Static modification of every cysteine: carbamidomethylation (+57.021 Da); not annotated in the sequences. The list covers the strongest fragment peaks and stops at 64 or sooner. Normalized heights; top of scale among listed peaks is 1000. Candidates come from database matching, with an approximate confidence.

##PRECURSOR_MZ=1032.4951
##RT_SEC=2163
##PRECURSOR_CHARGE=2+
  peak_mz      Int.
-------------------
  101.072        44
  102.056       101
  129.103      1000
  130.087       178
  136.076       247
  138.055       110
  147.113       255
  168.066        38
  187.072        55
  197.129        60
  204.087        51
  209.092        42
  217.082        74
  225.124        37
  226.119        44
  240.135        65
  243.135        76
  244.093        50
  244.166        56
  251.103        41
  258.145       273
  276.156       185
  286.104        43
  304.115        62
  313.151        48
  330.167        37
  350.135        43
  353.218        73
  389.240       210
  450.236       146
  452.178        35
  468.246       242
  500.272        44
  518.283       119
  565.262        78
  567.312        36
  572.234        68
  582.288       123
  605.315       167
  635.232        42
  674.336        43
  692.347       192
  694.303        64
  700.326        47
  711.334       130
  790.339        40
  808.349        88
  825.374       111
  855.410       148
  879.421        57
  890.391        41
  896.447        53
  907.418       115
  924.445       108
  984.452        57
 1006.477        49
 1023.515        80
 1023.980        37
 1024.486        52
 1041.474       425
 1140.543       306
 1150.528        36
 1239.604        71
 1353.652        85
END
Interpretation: (-17.03)-QLKDNENVVGEYSSELEK
Posterior probability: 99%
Theoretical neutral mass: 2062.9695 Da; Mass error: +3.0 ppm; Intensity explained: 88%; Backbone bonds with an ion: 16 of 17; Organism: Equus caballus; Observed mass: 2062.976 Da
Peak identities: 129.103 -> y1-H2O | 1041.474 -> y9 | 1140.543 -> y10 | 258.145 -> y2-H2O | 147.113 -> y1 | 136.076 -> imm(Y) | 468.246 -> b4 | 389.240 -> y3 | 692.347 -> y6 | 276.156 -> y2 | 130.087 -> y1-NH3 | 605.315 -> y5 | 855.410 -> y7 | 450.236 -> b4-H2O | 711.334 -> b6 | 582.288 -> b5 | 518.283 -> y4 | 907.418 -> b8-NH3 | 825.374 -> b7 | 924.445 -> b8 | 102.056 -> imm(E) | 808.349 -> b7-NH3 | 1353.652 -> y12 | 1023.515 -> b9 | 565.262 -> b5-NH3 | 243.135 -> int. EL | 217.082 -> int. SE | 353.218 -> b3 | 1239.604 -> y11 | 694.303 -> b6-NH3 | 304.115 -> int. SSE | 197.129 -> a2 | 984.452 -> y8 | 187.072 -> int. GE | 896.447 -> a8 | 1024.486 -> parent-NH3^2+i | 244.093 -> int. NE | 1006.477 -> b9-NH3 | 101.072 -> imm(Q) | 500.272 -> y4-H2O | 350.135 -> int. GEY | 674.336 -> y6-H2O | 286.104 -> int. SSE-H2O | 251.103 -> int. YS | 330.167 -> int. SEL | 225.124 -> b2 | 1023.980 -> parent-NH3^2

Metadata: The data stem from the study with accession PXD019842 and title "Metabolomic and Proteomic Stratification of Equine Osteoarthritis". Species sampled: Equus caballus. Sample conditions: material: synovial fluid; extract: native (no depletion). The peptides come from proteins digested with trypsin. The instrument used was Q Exactive.